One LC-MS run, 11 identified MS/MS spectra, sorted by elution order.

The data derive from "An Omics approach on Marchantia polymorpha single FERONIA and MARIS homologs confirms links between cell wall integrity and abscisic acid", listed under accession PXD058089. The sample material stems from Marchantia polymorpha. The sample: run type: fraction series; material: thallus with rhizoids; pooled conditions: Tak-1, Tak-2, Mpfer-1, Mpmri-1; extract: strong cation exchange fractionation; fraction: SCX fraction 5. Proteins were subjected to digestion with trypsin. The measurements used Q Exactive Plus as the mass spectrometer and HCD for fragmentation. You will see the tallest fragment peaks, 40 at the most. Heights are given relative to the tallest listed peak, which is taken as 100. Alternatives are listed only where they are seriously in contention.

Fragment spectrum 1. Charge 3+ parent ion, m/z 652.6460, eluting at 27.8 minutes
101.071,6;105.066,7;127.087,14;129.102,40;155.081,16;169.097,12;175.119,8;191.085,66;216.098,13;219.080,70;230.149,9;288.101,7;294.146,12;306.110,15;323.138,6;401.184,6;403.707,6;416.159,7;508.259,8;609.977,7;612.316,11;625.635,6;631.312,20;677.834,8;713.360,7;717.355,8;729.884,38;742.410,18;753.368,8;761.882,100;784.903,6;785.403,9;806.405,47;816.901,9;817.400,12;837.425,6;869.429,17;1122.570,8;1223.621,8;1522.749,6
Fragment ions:
ion	m/z
y2 +M[Oxidation]K	294.146
y7	806.405
y7^2	403.707
y10 +STK	1122.570
y11 +T	1223.621
y11^2	612.316
y12^2 +M	677.834
y13^2 +A	713.360
y14 +P	1522.749
y14^2	761.882
y16^2 +SQ	869.429
b2 +M[Oxidation]A	219.080
b3 +S	306.110
y1-H2O	129.102
y2-CH4SO	230.149
y7-CH4SO	742.410
y14-CH4SO^2	729.884
y14-NH3^2	753.368
y15-H2O^2	816.901
y15-NH3^2	817.400
y16-CH4SO^2	837.425
b2-CH4SO	155.081
b3-H2O	288.101
b4-H2O	416.159
a2	191.085
p-CH4SO^3	631.312
internal PA	169.097
internal SQ	216.098
internal PAMT	401.184
immonium Q	101.071
Candidate: M[Oxidation]ASQPAMTSTKPSTVQM[Oxidation]K (0.99)
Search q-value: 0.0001 | Measured neutral mass: 1954.916 Da

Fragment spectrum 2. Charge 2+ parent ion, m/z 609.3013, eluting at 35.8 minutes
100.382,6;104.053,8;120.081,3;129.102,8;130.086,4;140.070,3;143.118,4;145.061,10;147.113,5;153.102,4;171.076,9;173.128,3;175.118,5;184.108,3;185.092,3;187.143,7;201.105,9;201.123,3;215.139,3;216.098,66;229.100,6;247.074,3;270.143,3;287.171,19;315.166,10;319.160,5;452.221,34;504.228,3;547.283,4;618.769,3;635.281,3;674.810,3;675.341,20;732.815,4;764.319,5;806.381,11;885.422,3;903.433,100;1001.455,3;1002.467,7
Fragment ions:
ion	m/z
y1 +R	175.118
y5	547.283
y7 +GA	675.341
y8 +M	806.381
y9 +P	903.433
y9^2	452.221
b2 +SG	145.061
b3 +A	216.098
b4 +V	315.166
y9-H2O	885.422
a4	287.171
internal PM-CO	201.105
internal PM	229.100
immonium M	104.053
Candidate: SGAVPMGATAAER (0.98)
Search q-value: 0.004 | Measured neutral mass: 1216.588 Da

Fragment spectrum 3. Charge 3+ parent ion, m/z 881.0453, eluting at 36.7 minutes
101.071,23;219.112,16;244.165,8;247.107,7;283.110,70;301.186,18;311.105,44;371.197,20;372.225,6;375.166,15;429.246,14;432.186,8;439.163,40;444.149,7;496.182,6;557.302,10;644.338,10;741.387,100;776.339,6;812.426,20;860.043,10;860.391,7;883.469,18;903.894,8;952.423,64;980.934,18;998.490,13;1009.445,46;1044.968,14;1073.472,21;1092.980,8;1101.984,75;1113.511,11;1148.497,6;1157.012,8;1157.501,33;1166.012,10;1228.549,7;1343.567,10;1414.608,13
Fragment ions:
ion	m/z
y2 +PK	244.165
y3 +G	301.186
y4 +A	372.225
y5 +G	429.246
y7 +GA	557.302
y8 +S	644.338
y9 +P	741.387
y9^2	371.197
y10 +A	812.426
y11 +A	883.469
y12 +D	998.490
y13 +D	1113.511
y14 +D	1228.549
y15 +D	1343.567
y16 +A	1414.608
y17^2 +H	776.339
y20^2 +PTG	903.894
y21^2 +P	952.423
y22^2 +G	980.934
y23^2 +G	1009.445
y24^2 +A	1044.968
y25^2 +G	1073.472
y26^2 +G	1101.984
y27^2 +Q	1166.012
b2 +M[Oxidation]Y	311.105
b3 +Q	439.163
b4 +G	496.182
y26-H2O^2	1092.980
y27-H2O^2	1157.012
y27-NH3^2	1157.501
b2-CH4SO	247.107
b3-CH4SO	375.166
b4-CH4SO	432.186
a2	283.110
immonium Q	101.071
Candidate: M[Oxidation]YQGGAGGPPTGHADDDDAAPSGAGAGPK (0.99)
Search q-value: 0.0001 | Organism: Marchantia polymorpha | Measured neutral mass: 2640.114 Da

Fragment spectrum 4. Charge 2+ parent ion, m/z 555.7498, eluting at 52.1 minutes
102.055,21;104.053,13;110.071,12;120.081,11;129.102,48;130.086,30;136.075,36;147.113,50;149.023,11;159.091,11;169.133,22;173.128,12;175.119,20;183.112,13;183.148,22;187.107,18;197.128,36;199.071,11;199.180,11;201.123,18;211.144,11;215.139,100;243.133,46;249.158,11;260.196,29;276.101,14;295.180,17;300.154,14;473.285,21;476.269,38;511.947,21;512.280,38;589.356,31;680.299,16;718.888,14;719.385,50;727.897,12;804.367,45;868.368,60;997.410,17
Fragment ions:
ion	m/z
y1 +K	147.113
y5	680.299
y7 +GM	868.368
y8 +E	997.410
b2 +LE	243.133
b3 +G	300.154
y1-H2O	129.102
y1-NH3	130.086
y2-NH3	201.123
y7-CH4SO	804.367
a2	215.139
immonium E	102.055
immonium M	104.053
immonium W	159.091
Candidate: LEGMWM[Oxidation]EAK (0.98)
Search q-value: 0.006 | Measured neutral mass: 1109.485 Da

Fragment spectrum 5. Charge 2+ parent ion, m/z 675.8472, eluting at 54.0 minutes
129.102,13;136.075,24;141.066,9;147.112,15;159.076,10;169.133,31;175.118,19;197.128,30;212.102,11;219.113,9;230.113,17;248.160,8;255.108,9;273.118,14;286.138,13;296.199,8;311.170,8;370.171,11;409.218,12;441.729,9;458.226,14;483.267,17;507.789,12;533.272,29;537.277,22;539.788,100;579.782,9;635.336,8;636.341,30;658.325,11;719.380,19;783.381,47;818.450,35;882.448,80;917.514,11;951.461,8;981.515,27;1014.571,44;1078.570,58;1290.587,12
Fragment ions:
ion	m/z
y1 +R	175.118
y3 +AY	409.218
y4 +Q	537.277
y5 +V	636.341
y6 +M[Oxidation]	783.381
y7 +V	882.448
y7^2	441.729
y8 +V	981.515
y9 +P	1078.570
y9^2	539.788
b2 +AS	159.076
b3 +N	273.118
b4 +P	370.171
y6-CH4SO	719.380
y7-CH4SO	818.450
y8-CH4SO	917.514
y9-CH4SO	1014.571
y9-CH4SO^2	507.789
b2-H2O	141.066
b3-H2O	255.108
internal PV-CO	169.133
internal PV	197.128
internal NP	212.102
internal NPV	311.170
immonium Y	136.075
Candidate: ASNPVVM[Oxidation]VQAYR (0.99)
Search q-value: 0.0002 | Organism: Marchantia polymorpha | Measured neutral mass: 1349.680 Da

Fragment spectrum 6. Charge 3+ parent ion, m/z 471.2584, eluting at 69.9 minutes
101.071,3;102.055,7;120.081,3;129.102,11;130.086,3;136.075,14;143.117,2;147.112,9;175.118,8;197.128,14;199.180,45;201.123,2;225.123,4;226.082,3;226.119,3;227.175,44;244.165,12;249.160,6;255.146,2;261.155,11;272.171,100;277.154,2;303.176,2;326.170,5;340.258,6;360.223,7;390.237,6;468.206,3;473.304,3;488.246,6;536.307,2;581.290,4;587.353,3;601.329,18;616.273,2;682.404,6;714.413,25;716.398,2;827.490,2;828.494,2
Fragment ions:
ion	m/z
y1 +K	147.112
y2 +P	244.165
y7^2	390.237
b2 +YL	277.154
y1-H2O	129.102
y1-NH3	130.086
b5-NH3	616.273
a2	249.160
immonium Q	101.071
immonium Y	136.075
Candidate: YLQNNPPDLIPK (0.90)
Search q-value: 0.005 | Organism: Marchantia polymorpha | Measured neutral mass: 1410.753 Da
Probable co-eluting peptide: LLILTDPR/2 at m/z 470.80, with y1 175.118, b2 227.175, y2 272.171, b3 340.258, y4 488.246, y5 601.329, y6 714.413, y7 827.490

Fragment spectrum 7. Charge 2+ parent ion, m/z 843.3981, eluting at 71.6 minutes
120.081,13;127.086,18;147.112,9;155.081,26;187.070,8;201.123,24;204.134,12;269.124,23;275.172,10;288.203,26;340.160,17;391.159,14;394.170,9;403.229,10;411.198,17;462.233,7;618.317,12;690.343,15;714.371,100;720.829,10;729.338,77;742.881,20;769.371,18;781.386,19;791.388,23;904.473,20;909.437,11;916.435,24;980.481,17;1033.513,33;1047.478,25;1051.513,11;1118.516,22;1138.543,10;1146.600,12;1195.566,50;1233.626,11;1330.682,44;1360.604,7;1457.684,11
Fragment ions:
ion	m/z
y1 +K	147.112
y7	769.371
y8 +F	916.435
y9 +M	1047.478
y10 +A	1118.516
y14^2	729.338
y14-NH3^2	720.829
a2	201.123
internal PGN	269.124
internal PGNA	340.160
internal PGNAA	411.198
immonium F	120.081
Candidate: EVPGNAAMFGTYEATK (0.90)
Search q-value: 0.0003 | Measured neutral mass: 1684.782 Da
Probable co-eluting peptide: GEFGVGSAAQYGSADLR/2 at m/z 842.90, with b2 187.070, y2 288.203, b4 391.159, y3 403.229, y6 618.317, y7 781.386, y8 909.437, y9 980.481, y10 1051.513, y11 1138.543, y12 1195.566

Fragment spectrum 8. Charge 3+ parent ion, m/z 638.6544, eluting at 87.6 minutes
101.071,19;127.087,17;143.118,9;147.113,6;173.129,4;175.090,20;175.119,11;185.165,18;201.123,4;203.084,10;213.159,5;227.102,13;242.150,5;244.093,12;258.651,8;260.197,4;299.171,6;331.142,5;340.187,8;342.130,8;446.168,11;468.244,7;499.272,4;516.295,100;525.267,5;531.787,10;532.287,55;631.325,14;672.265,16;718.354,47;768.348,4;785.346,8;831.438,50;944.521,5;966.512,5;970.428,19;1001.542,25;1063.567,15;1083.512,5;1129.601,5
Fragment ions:
ion	m/z
y1 +R	175.119
y4 +PIM	516.295
y4^2	258.651
y5 +D	631.325
y6 +S	718.354
y7 +L	831.438
y8 +I	944.521
y9 +G	1001.542
y10 +Q	1129.601
b2 +AM	203.084
b3 +Q	331.142
b4 +D	446.168
b6 +PE	672.265
b7 +I	785.346
b9 +QG	970.428
b10 +I	1083.512
y4-NH3	499.272
a2	175.090
internal LS-CO	173.129
internal LS	201.123
internal PE	227.102
internal IQ	242.150
internal QD	244.093
internal IQG	299.171
internal PEI	340.187
internal DPE	342.130
internal PEIQ	468.244
internal PEIQG	525.267
immonium Q	101.071
Candidate: AMQDPEIQGILSDPIMR (0.99)
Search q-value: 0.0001 | Organism: Marchantia polymorpha | Measured neutral mass: 1912.941 Da

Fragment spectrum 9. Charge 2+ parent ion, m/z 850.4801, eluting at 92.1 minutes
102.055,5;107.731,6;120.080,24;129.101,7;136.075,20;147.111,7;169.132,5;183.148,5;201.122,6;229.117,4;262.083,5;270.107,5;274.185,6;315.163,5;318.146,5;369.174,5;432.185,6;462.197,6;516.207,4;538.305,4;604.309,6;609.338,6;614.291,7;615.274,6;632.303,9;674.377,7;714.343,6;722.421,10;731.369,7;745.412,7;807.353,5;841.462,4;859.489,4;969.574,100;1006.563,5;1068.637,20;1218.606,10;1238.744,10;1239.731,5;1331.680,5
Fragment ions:
ion	m/z
y1 +K	147.111
y9	969.574
y10 +V	1068.637
y12 +GL	1238.744
b2 +VT	201.122
b3 +N	315.163
b4 +M[Oxidation]	462.197
b6 +GL	632.303
b7 +V	731.369
y1-H2O	129.101
b6-H2O	614.291
b6-NH3	615.274
b7-NH3	714.343
a6	604.309
p-H2O^2	841.462
internal NM[Oxidation]	262.083
internal M[Oxidation]GL	318.146
internal NM[Oxidation]GL	432.185
internal PPIMV	538.305
internal PPIMVA	609.338
Candidate: VTNM[Oxidation]GLVPPIMVALTK (0.90)
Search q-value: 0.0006 | Measured neutral mass: 1698.946 Da

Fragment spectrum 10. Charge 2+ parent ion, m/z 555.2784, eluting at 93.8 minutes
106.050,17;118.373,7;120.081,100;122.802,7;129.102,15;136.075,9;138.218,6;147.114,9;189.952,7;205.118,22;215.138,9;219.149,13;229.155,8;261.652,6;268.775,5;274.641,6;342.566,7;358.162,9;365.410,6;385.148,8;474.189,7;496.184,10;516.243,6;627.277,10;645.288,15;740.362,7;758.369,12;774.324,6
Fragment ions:
ion	m/z
y1 +S	106.050
y2 +V	205.118
b3 +IED	358.162
b5 +WT	645.288
b6 +L	758.369
b5-H2O	627.277
b6-H2O	740.362
a2	215.138
internal DWTL	516.243
immonium F	120.081
Candidate: IEDWTLFVS (0.90)
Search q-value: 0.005 | Organism: Marchantia polymorpha | Measured neutral mass: 1108.542 Da

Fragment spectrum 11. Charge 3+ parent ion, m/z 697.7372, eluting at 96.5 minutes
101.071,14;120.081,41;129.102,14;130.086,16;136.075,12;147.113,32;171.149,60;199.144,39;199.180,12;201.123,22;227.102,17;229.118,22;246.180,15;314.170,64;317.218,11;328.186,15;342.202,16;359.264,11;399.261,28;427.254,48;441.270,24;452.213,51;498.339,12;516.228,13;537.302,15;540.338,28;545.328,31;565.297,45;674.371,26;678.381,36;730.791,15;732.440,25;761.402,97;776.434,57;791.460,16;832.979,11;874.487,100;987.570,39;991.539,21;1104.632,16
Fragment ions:
ion	m/z
y1 +K	147.113
y2 +V	246.180
y3 +L	359.264
y5 +GE	545.328
y6 +E	674.371
y7 +S	761.402
y8 +I	874.487
y9 +I	987.570
y15^2	776.434
y16^2 +L	832.979
b2 +VV	199.144
b3 +D	314.170
b4 +I	427.254
b5 +L	540.338
b10	991.539
b11 +L	1104.632
y1-H2O	129.102
y1-NH3	130.086
a2	171.149
a4	399.261
internal IS	201.123
internal PE	227.102
internal DI	229.118
internal VDI	328.186
internal DIL	342.202
internal VDIL	441.270
internal PAGPE	452.213
internal PAGPEL	565.297
Candidate: VVDILPAGPELIISEGELVK (0.99)
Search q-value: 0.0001 | Organism: Marchantia polymorpha | Measured neutral mass: 2090.190 Da